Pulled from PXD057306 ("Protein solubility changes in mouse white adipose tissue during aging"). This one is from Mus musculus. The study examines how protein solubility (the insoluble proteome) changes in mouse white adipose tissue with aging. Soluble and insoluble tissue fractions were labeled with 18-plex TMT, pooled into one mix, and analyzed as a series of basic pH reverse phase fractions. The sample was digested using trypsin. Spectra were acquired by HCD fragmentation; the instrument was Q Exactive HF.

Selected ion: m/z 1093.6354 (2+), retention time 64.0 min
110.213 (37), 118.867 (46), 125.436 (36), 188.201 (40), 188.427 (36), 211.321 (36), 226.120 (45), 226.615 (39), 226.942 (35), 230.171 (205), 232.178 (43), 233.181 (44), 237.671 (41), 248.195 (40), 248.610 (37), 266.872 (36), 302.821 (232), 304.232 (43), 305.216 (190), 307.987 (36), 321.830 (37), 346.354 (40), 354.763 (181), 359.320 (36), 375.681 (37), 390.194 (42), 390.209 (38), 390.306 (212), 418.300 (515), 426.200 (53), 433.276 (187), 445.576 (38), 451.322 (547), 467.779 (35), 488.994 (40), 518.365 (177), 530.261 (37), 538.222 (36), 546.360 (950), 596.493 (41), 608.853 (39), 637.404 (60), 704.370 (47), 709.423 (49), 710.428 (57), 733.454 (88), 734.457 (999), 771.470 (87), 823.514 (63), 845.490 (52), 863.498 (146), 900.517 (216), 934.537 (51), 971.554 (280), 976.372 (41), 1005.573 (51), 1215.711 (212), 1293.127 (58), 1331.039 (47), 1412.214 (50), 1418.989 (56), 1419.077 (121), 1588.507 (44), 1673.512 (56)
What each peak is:
ion	m/z
y1	451.322
y2	637.404
y3	734.457
y4	863.498
y5	934.537
y6	1005.573
y8	1215.711
b1	418.300
b2	546.360
b4	771.470
b5	900.517
b6	971.554
y4-H2O	845.490
a1	390.306
a2	518.365
internal-QP	226.120
internal-PQEA	426.200
whole tag	305.216
Potential peptides:
#1 (+304.21)-LQPQEAPLAAEPWK(+304.21), probability 0.99
Modified residues: a TMTpro tag on the N-terminus and a TMTpro tag on K14 | Mass error: +7.8 ppm | Backbone bonds with an ion: 11 of 13 | Taxon: Mus musculus | Order taken from the database: P3-Q4, P7-L8